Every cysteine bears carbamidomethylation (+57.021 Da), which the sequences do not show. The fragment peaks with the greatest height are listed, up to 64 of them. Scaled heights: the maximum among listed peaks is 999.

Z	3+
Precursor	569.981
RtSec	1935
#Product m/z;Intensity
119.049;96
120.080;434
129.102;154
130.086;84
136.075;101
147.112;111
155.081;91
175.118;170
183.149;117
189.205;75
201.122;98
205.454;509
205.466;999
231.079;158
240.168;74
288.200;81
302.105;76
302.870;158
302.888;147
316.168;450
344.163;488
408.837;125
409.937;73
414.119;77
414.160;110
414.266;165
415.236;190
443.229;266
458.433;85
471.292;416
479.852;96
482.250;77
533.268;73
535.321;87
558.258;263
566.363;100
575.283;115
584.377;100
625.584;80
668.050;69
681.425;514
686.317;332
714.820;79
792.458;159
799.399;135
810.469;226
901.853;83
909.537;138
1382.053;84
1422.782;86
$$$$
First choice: (+26)-M(ox)GLVDQLVEPLGPGIK - strong
Calculated monoisotopic mass: 1706.9277 Da | Intensity explained: 50% | Backbone bonds with an ion: 12 of 15 | From protein: Trifunctional enzyme subunit alpha, mitochondrial (Hadha, Q8BMS1) | Species: Mus musculus
Peak identities: {"y1-H2O": 129.102, "y1-NH3": 130.086, "y1": 147.112, "internal GP": 155.081, "b2": 231.079, "a3": 316.168, "b3": 344.163, "y4": 414.266, "a4": 415.236, "b4": 443.229, "y5": 471.292, "internal PLGPGI": 535.321, "b5": 558.258, "y6": 584.377, "y7": 681.425, "b6": 686.317, "y8-H2O": 792.458, "b7": 799.399, "y8": 810.469, "y9": 909.537}

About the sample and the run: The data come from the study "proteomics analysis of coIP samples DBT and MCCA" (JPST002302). Species of origin: Mus musculus. Recorded for this sample: genotype: wild type; treatment: IgG control pull-down. The digestion used trypsin. Fragment spectra were generated by HCD and measured on Q Exactive.